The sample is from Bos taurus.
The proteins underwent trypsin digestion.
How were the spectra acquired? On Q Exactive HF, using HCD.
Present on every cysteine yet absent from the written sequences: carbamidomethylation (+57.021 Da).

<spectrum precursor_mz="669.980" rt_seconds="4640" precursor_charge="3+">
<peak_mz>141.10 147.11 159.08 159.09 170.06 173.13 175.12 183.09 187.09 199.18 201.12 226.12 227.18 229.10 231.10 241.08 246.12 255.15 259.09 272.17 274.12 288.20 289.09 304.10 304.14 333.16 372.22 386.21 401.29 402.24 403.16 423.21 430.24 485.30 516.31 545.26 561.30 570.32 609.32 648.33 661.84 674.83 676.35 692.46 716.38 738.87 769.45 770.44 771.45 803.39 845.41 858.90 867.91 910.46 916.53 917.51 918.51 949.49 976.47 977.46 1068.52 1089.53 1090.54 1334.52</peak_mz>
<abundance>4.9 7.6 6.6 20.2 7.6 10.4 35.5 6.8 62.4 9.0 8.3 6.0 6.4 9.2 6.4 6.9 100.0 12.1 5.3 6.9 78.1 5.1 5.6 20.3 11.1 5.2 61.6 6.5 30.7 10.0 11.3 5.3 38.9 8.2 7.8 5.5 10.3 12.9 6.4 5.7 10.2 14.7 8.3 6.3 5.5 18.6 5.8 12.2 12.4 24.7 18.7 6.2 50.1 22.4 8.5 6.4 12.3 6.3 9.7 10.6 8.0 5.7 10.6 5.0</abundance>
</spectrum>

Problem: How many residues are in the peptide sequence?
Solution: Residue count: 16.

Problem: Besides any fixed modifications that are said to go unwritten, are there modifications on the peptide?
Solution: None.

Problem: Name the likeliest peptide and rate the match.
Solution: SWEEQMMEVGREDLIR
Conf.: confident

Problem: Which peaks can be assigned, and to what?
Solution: y1 +R = 175.12 | y2 +I = 288.20 | y3 +L = 401.29 | y4 +D = 516.31 | y10^2 = 609.32 | y11^2 +M = 674.83 | y12^2 +Q = 738.87 | y13^2 +E = 803.39 | y14^2 +E = 867.91 | b2 +SW = 274.12 | b3 +E = 403.16 | y14-H2O^2 = 858.90 | a2 = 246.12 | LI-CO internal = 199.18 | LI internal = 227.18 | EE-CO internal = 231.10 | EE-H2O internal = 241.08 | EE internal = 259.09 | imm. W = 159.09

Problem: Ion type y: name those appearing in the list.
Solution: y1, y2, y3, y4, y10, y11, y12, y13 and y14.

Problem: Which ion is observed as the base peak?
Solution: The peak at m/z 246.12 is the ion a2, which here means the first 2 residues (SW), charge 1+, minus CO.

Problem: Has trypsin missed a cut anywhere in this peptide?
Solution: 1 skipped, after R11.

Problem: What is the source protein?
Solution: Transcription factor A, mitochondrial (TFAM, Q0II87), residues 217 to 232.